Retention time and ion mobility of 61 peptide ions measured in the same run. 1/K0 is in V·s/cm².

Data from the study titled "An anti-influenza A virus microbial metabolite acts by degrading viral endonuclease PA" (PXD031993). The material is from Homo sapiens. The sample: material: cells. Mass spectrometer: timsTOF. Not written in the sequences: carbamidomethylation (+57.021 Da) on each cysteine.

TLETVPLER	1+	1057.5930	32.3	1.218
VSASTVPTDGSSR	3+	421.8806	9.0	0.777
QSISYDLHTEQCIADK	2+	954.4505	31.8	1.197
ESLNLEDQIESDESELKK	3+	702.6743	51.2	0.925
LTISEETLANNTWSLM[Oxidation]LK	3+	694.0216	66.8	0.878
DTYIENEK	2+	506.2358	11.3	0.854
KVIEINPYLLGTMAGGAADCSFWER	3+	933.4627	80.1	1.022
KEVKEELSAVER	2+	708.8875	12.3	0.989
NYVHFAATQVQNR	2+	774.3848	24.6	1.049
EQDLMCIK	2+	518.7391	30.5	0.861
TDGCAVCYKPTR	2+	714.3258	10.5	0.997
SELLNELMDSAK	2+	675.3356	62.6	1.004
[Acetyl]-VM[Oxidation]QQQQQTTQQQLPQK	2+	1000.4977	8.8	1.154
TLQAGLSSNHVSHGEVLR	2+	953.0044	20.8	1.238
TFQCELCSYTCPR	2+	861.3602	40.1	1.061
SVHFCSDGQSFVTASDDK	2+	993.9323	31.6	1.157
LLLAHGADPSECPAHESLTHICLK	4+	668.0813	41.4	0.962
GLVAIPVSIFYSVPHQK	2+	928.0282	77.7	1.264
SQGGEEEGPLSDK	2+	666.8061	12.5	0.936
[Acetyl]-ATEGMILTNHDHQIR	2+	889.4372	34.9	1.164
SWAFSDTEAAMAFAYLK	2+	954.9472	83.9	1.168
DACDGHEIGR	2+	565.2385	7.3	0.886
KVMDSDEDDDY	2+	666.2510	14.1	0.942
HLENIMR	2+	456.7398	12.5	0.812
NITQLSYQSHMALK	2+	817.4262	35.7	1.101
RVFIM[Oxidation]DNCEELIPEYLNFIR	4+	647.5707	73.3	0.936
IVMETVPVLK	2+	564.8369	51.4	0.912
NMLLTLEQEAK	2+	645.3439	55.7	0.985
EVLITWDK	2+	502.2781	45.9	0.847
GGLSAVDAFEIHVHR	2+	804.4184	45.8	1.122
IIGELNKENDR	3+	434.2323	13.1	0.775
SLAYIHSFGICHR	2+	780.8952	36.0	1.084
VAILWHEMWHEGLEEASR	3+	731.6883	60.3	0.909
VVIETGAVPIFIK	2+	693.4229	70.0	1.002
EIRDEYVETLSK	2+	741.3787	28.1	1.020
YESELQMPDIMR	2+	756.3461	58.4	1.021
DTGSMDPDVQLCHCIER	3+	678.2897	37.8	0.859
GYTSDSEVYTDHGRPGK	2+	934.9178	10.7	1.150
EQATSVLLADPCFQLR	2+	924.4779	67.6	1.131
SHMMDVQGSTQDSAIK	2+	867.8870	18.6	1.092
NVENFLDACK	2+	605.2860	40.1	0.906
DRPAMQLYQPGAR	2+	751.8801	27.5	1.007
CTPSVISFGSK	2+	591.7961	37.8	0.909
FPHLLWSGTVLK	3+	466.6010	63.7	0.781
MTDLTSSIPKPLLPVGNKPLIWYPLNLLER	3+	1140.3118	87.4	1.226
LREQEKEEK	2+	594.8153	0.3	0.920
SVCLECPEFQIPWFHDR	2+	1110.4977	77.3	1.239
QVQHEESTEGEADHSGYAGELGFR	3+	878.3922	28.3	1.044
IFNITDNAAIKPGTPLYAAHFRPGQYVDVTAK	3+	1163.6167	61.2	1.227
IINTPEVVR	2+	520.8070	28.6	0.847
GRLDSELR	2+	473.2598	11.2	0.855
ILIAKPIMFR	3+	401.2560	50.5	0.803
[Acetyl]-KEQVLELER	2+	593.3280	21.3	0.912
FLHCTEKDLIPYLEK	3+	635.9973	48.3	0.902
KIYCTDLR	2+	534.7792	13.4	0.889
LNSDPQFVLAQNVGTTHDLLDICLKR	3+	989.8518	70.3	1.087
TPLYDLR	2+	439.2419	33.0	0.842
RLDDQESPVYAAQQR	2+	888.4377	19.3	1.087
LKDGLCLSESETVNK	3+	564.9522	26.4	0.810
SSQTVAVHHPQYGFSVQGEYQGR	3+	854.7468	28.5	1.008
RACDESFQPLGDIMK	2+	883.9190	50.4	1.110